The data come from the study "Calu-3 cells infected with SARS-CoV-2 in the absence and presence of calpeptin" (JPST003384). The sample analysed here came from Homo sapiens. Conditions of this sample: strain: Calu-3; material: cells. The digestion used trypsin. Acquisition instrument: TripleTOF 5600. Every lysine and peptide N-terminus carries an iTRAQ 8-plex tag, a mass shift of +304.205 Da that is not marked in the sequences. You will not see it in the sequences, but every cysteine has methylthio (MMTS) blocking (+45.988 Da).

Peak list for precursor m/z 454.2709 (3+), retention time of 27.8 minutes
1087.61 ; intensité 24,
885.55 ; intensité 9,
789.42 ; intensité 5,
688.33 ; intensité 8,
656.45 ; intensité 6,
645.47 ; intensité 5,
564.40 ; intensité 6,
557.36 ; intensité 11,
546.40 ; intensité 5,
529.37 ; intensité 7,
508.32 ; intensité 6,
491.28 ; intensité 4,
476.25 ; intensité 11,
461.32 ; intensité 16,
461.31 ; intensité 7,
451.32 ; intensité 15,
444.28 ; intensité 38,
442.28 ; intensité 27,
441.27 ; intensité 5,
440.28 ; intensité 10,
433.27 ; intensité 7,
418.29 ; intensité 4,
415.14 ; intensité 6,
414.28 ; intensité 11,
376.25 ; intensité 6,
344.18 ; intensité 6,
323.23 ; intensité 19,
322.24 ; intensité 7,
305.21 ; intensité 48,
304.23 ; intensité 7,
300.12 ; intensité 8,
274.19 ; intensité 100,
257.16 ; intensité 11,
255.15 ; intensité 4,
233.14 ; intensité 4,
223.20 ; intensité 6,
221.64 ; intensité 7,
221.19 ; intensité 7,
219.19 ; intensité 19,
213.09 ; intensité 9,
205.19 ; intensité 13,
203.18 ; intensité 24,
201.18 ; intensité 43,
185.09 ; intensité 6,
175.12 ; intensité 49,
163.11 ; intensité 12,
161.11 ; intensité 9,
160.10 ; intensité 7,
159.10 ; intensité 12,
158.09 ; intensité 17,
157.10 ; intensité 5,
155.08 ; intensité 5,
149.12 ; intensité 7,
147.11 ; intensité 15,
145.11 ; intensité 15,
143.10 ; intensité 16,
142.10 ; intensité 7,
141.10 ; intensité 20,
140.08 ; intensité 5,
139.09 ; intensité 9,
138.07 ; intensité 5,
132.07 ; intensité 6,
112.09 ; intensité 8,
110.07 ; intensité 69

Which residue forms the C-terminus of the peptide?
R, that is, arginine.

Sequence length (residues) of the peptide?
9 amino acid residues.

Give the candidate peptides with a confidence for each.
RLVPDSDVR, probability 90%

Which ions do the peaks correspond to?
imm(R-NH3) at 112.09, y1-NH3 at 158.09, y1 at 175.12, y2-NH3 at 257.16, y2 at 274.19, int PDS at 300.12, whole tag at 305.21, int PDSD at 415.14, b1 at 461.31, y4 at 476.25, a2 at 546.40, b2-NH3 at 557.36, a3 at 645.47, b3-NH3 at 656.45, y6 at 688.33, b5 at 885.55, b7 at 1087.61

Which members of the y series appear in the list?
y1, y2, y4 and y6.

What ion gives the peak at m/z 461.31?
That peak, m/z 461.31, is b1: the first residue (R), charge 1+.

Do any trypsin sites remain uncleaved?
Total missed: 1 (after R1).

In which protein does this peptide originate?
Hexokinase-1 (HK1, P19367), residues 433 to 441.